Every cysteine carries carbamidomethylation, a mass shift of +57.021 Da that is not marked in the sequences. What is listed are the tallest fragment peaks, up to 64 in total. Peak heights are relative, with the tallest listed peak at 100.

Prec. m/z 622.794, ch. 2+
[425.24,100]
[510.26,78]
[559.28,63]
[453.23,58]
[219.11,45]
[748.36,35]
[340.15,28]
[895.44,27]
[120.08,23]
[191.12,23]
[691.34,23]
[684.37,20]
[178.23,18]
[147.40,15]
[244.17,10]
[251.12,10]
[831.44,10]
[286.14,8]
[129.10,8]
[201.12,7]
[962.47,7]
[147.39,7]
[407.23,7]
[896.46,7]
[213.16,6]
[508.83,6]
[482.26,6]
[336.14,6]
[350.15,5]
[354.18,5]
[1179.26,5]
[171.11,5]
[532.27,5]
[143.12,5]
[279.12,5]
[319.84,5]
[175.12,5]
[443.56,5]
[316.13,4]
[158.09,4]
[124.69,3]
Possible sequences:
1. AFMFGPVSNM[Oxidation]K - 0.90
Monoisotopic mass: 1243.5730 Da
Intensity explained: 31%
Bond coverage: 4 of 10
Measured neutral mass: 1243.573 Da
Fragment annotation: {"y6": 691.34, "y7 +G": 748.36, "y8 +F": 895.44, "b2 +AF": 219.11, "b3 +M": 350.15, "y1-H2O": 129.10, "y7-CH4SO": 684.37, "y9-CH4SO": 962.47, "a2": 191.12, "int. MFG": 336.14, "imm. F": 120.08}

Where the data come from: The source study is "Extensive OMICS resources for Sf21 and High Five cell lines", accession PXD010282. The study covers Spodoptera frugiperda and Trichoplusia ni. Conditions of this sample: strain: High Five; material: cells; extract: tryptic peptides, high pH reversed-phase prefractionated; method: MaxQuant Andromeda peak list, HCD FTMS. Digestion protease: trypsin. Peaks come from MaxQuant's processed lists, in which most multiply charged fragments are given as 1+.